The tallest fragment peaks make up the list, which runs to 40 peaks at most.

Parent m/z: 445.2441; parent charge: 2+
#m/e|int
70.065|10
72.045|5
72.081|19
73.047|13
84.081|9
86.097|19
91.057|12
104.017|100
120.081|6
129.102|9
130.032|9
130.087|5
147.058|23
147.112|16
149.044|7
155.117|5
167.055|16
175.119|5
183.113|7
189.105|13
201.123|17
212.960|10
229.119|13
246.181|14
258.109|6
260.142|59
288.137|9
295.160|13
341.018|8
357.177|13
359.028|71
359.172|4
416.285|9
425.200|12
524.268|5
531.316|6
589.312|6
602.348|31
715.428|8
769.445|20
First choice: C(pam)LADAVVK - confident, 99%
Modifications: propionamide on C1
Molecular formula: C38H68N10O12S
Theoretical neutral mass: 888.4739 Da
Matched intensity: 41%
Organism: Bos taurus
Identified fragments: 72.08 = V immonium; 84.08 = K-NH3 immonium; 86.10 = L/I immonium; 129.10 = y1-H2O; 130.09 = y1-NH3; 147.06 = a1; 147.11 = y1; 246.18 = y2; 258.11 = ADA internal; 260.14 = a2; 288.14 = b2; 357.18 = ADAV internal; 359.17 = b3; 416.29 = y4; 531.32 = y5; 602.35 = y6; 715.43 = y7

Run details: Source organism: Bos taurus. Sample details: strain: German Holstein; material: kidney cortex and medulla; medium: total mixed ration, 15% crude protein. The digestion used trypsin. What were the spectra measured on? Q Exactive HF.